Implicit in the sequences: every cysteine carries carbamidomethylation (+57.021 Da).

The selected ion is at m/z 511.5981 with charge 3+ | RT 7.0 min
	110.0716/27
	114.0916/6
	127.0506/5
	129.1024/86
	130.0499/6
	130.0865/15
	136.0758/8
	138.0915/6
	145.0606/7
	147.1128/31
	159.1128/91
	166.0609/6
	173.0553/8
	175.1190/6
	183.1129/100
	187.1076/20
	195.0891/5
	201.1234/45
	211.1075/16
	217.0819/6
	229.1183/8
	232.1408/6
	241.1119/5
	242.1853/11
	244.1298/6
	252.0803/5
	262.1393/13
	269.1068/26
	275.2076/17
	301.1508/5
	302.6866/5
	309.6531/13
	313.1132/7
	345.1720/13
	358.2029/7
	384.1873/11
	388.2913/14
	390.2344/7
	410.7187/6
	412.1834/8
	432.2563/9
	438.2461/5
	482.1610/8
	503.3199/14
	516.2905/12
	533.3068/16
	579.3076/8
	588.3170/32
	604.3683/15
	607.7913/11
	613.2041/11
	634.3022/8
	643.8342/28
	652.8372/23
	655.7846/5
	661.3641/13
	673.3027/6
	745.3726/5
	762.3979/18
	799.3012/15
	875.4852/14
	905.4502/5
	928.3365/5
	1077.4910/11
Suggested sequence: EVEGSGVIKEDKDK
Match confidence: 0.99
Mods: none | Elemental formula: C64H109N17O26 | Theoretical neutral mass: 1531.7730 Da | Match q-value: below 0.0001 | Source protein: Tetratricopeptide repeat protein (MXAN_4870, Q1D2U5) | Protein positions: 436-449 | Species: Myxococcus xanthus | Neutral mass: 1531.772 Da | Stretches of unproven order: E1-V2, G4-S5, G6-V7, E10-D11
Ion assignments: y(1) at 147.1128; y(2) at 262.1393; y(3) at 390.2344; y(5) at 634.3022; y(6) at 762.3979; y(7) at 875.4852; y(7)^2 at 438.2461; y(9)^2 at 516.2905; y(11)^2 at 588.3170; y(12)^2 at 652.8372; b(2) at 229.1183; y(1)-H2O at 129.1024; y(1)-NH3 at 130.0865; y(2)-H2O at 244.1298; y(3)-NH3^2 at 187.1076; y(6)-NH3 at 745.3726; y(11)-H2O^2 at 579.3076; y(12)-H2O^2 at 643.8342; b(2)-H2O at 211.1075; a(2) at 201.1234; internal-GSGV at 301.1508

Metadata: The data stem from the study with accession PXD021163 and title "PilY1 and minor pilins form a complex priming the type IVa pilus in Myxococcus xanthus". The biological source of the sample is Myxococcus xanthus DK 1622. The sample: strain: DK1622 derivative. The proteins had been digested by trypsin. The instrument used was Q Exactive.